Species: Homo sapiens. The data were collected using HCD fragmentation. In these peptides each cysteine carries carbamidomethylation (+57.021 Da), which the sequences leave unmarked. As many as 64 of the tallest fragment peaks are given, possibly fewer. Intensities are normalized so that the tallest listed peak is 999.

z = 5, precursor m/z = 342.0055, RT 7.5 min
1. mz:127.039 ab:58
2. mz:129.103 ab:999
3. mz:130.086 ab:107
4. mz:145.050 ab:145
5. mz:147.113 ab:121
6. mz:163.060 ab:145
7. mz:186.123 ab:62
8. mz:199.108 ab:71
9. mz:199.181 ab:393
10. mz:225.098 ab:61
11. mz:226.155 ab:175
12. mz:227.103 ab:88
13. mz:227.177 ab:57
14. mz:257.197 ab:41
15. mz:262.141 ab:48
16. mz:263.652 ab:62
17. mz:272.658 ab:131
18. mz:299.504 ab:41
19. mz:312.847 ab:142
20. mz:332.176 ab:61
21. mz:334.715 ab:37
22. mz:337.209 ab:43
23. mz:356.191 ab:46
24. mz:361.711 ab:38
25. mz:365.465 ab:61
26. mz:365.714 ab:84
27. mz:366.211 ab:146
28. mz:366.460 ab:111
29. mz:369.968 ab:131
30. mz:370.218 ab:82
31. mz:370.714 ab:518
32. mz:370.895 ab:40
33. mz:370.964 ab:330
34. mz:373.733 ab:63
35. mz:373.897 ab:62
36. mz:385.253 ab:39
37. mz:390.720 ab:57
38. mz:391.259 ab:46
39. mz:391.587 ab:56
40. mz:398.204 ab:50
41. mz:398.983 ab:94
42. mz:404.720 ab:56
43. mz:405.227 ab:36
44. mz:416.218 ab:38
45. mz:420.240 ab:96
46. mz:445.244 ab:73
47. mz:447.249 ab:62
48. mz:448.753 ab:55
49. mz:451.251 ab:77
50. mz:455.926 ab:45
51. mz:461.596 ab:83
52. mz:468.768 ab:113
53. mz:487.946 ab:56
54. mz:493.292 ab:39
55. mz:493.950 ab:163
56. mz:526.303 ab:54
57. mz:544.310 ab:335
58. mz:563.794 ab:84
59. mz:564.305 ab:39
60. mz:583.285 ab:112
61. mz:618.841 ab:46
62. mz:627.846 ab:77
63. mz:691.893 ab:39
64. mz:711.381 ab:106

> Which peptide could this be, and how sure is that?
LLPKKTESHKPGKN[+0.9840]K
Confidence in the match: firm
Next best: none

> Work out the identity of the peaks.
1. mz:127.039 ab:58 ?
2. mz:129.103 ab:999 y1-H2O
3. mz:130.086 ab:107 y1-NH3
4. mz:145.050 ab:145 ?
5. mz:147.113 ab:121 y1
6. mz:163.060 ab:145 ?
7. mz:186.123 ab:62 ?
8. mz:199.108 ab:71 ?
9. mz:199.181 ab:393 a2
10. mz:225.098 ab:61 ?
11. mz:226.155 ab:175 ?
12. mz:227.103 ab:88 ?
13. mz:227.177 ab:57 b2
14. mz:257.197 ab:41 ?
15. mz:262.141 ab:48 y2
16. mz:263.652 ab:62 ?
17. mz:272.658 ab:131 y5++
18. mz:299.504 ab:41 y8+++
19. mz:312.847 ab:142 ?
20. mz:332.176 ab:61 ?
21. mz:334.715 ab:37 ?
22. mz:337.209 ab:43 ?
23. mz:356.191 ab:46 ?
24. mz:361.711 ab:38 ?
25. mz:365.465 ab:61 ?
26. mz:365.714 ab:84 ?
27. mz:366.211 ab:146 ?
28. mz:366.460 ab:111 ?
29. mz:369.968 ab:131 ?
30. mz:370.218 ab:82 ?
31. mz:370.714 ab:518 ?
32. mz:370.895 ab:40 ?
33. mz:370.964 ab:330 ?
34. mz:373.733 ab:63 ?
35. mz:373.897 ab:62 ?
36. mz:385.253 ab:39 ?
37. mz:390.720 ab:57 ?
38. mz:391.259 ab:46 ?
39. mz:391.587 ab:56 ?
40. mz:398.204 ab:50 int. PGKN[+0.9840]
41. mz:398.983 ab:94 ?
42. mz:404.720 ab:56 ?
43. mz:405.227 ab:36 ?
44. mz:416.218 ab:38 ?
45. mz:420.240 ab:96 ?
46. mz:445.244 ab:73 ?
47. mz:447.249 ab:62 ?
48. mz:448.753 ab:55 y8++
49. mz:451.251 ab:77 ?
50. mz:455.926 ab:45 ?
51. mz:461.596 ab:83 y12+++
52. mz:468.768 ab:113 ?
53. mz:487.946 ab:56 ?
54. mz:493.292 ab:39 ?
55. mz:493.950 ab:163 y13+++
56. mz:526.303 ab:54 ?
57. mz:544.310 ab:335 y5
58. mz:563.794 ab:84 y10++
59. mz:564.305 ab:39 ?
60. mz:583.285 ab:112 ?
61. mz:618.841 ab:46 y11-H2O++
62. mz:627.846 ab:77 y11++
63. mz:691.893 ab:39 y12++
64. mz:711.381 ab:106 ?